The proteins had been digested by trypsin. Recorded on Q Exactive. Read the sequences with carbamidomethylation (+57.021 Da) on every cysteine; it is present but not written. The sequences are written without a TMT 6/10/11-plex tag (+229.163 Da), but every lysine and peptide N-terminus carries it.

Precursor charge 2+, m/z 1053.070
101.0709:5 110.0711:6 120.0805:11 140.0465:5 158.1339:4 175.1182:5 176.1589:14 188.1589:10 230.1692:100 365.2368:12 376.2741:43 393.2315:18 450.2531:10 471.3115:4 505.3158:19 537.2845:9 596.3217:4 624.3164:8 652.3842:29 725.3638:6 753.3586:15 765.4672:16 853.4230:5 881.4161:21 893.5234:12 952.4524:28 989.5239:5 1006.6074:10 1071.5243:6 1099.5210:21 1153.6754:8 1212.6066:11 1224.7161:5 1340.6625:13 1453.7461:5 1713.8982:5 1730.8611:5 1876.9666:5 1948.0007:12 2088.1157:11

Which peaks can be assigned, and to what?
{"376.27": "y1 +K", "505.32": "y2 +E", "652.38": "y3 +F", "765.47": "y4 +I", "893.52": "y5 +Q", "1006.61": "y6 +L", "1153.68": "y7 +F", "1224.72": "y8 +A", "393.23": "b1 +Y", "450.25": "b2 +G", "537.28": "b3 +S", "624.32": "b4 +S", "753.36": "b5 +E", "881.42": "b6 +Q", "952.45": "b7 +A", "1099.52": "b8 +F", "1212.61": "b9 +L", "1340.66": "b10 +Q", "1453.75": "b11 +I", "365.24": "a1", "596.32": "a4", "725.36": "a5", "853.42": "a6", "1071.52": "a8", "101.07": "immonium Q", "120.08": "immonium F", "230.17": "cleaved tag"}

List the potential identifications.
YGSSEQAFLQIFEK
Confidence in the match: 0.99

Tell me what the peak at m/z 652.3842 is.
The ion at m/z 652.3842 is y3, corresponding to the last 3 residues (FEK), charge 1+.

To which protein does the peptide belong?
PH domain-containing protein (NEMVEDRAFT_v1g204286, A7RZ35), residues 48 to 61.

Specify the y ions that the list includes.
y1, y2, y3, y4, y5, y6, y7 and y8.

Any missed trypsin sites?
No site was missed.